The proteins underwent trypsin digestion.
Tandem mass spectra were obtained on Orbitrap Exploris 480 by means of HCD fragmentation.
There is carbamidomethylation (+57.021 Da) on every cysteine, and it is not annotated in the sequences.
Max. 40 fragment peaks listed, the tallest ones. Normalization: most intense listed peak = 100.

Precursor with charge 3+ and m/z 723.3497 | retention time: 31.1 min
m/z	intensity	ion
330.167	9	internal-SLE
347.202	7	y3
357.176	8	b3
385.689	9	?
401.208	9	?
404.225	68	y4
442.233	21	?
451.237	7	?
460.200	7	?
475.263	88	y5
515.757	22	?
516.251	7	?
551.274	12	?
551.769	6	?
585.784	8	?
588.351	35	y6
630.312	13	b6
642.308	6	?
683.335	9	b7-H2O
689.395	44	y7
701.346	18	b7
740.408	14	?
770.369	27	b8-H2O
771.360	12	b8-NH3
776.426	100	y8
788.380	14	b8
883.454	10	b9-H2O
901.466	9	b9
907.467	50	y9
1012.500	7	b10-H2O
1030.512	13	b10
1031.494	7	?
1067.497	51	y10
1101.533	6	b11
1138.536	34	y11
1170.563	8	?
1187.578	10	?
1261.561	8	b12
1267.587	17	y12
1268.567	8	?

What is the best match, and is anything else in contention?
1. IQDTTAASLEACMSTIAGTAR (99%)

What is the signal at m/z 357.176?
That peak, m/z 357.176, is b3: the first 3 residues (IQD), charge 1+.

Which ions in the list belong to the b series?
b3, b6, b7, b8, b9, b10, b11 and b12.

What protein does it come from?
Large ribosomal subunit protein uL11 (rplK, Q1D7U7), residues 120 to 140.